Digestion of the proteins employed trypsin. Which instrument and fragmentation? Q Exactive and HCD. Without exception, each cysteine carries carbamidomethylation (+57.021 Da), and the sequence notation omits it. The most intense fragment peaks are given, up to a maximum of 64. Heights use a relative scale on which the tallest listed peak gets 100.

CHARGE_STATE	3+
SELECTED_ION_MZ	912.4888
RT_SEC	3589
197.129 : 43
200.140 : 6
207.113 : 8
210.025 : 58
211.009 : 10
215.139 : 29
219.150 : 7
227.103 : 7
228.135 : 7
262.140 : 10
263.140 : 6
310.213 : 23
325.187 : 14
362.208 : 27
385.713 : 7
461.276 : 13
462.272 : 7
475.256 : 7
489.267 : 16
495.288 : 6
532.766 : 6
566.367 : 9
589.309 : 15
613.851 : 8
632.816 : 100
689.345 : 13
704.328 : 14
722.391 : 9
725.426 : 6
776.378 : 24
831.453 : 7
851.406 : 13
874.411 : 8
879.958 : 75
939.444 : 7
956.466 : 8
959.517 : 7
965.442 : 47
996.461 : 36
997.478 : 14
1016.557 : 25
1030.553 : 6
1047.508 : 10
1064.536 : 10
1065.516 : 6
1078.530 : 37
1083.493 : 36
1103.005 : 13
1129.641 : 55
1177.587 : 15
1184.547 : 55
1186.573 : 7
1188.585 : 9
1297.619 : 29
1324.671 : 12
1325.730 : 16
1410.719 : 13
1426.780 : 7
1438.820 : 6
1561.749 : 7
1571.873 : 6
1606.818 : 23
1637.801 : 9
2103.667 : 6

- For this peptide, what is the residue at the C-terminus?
  Lysine, i.e. K.

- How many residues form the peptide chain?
  The peptide is 27 residues long.

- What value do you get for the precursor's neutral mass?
  The value is 2734.445 Da, the product of (m/z − 1.00728) and 3.

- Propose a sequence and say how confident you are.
  VKAAVNAAYAGIPVIITSGYSAENIDK, 99%

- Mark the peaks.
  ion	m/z
y2	262.14
y4	489.27
y6	689.35
y7	776.38
y8	939.44
y9	996.46
y10	1083.49
y11	1184.55
y12	1297.62
y13	1410.72
y15	1606.82
b8	725.43
b10	959.52
b11	1016.56
b12	1129.64
b13++	613.85
b15	1438.82
y17-H2O++	879.96
internal IPV	310.21

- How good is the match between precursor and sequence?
  theoretical_mz=912.4920; error=-3.5 ppm.